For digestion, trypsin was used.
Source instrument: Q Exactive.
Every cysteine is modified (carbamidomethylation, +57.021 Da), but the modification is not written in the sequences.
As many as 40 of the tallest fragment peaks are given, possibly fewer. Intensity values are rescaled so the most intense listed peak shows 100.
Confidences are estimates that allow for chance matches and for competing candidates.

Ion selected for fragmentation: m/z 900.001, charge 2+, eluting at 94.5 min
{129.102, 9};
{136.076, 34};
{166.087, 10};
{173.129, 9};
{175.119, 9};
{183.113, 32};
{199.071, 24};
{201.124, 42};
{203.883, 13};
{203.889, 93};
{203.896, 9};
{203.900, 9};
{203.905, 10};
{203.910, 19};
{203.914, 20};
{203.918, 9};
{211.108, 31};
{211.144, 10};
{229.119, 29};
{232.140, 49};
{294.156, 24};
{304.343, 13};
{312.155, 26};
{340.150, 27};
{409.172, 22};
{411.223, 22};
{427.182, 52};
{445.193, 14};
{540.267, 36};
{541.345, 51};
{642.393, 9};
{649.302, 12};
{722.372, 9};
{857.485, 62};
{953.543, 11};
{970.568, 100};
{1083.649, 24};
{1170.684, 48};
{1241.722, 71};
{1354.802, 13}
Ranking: {"EVESIASILNTTPLVGR": "firm, 99%"}
Modifications: none; Formula: C78H135N21O27; Theoretical neutral mass: 1797.9836 Da; Share of listed intensity explained: 62%; Measured neutral mass: 1797.987 Da; Stretches of unproven order: E1-V2, E3-S4, N10-T11, P13-V15
Fragment annotation:
{129.102, 9} <unassigned>;
{136.076, 34} <unassigned>;
{166.087, 10} <unassigned>;
{173.129, 9} <unassigned>;
{175.119, 9} <y1>;
{183.113, 32} <unassigned>;
{199.071, 24} <unassigned>;
{201.124, 42} <a2>;
{203.883, 13} <unassigned>;
{203.889, 93} <unassigned>;
{203.896, 9} <unassigned>;
{203.900, 9} <unassigned>;
{203.905, 10} <unassigned>;
{203.910, 19} <unassigned>;
{203.914, 20} <unassigned>;
{203.918, 9} <unassigned>;
{211.108, 31} <b2-H2O>;
{211.144, 10} <internal PL>;
{229.119, 29} <b2>;
{232.140, 49} <y2>;
{294.156, 24} <unassigned>;
{304.343, 13} <unassigned>;
{312.155, 26} <unassigned>;
{340.150, 27} <b3-H2O>;
{409.172, 22} <unassigned>;
{411.223, 22} <unassigned>;
{427.182, 52} <b4-H2O>;
{445.193, 14} <b4>;
{540.267, 36} <b5-H2O>;
{541.345, 51} <y5>;
{642.393, 9} <y6>;
{649.302, 12} <unassigned>;
{722.372, 9} <unassigned>;
{857.485, 62} <y8>;
{953.543, 11} <y9-NH3>;
{970.568, 100} <y9>;
{1083.649, 24} <y10>;
{1170.684, 48} <y11>;
{1241.722, 71} <y12>;
{1354.802, 13} <y13>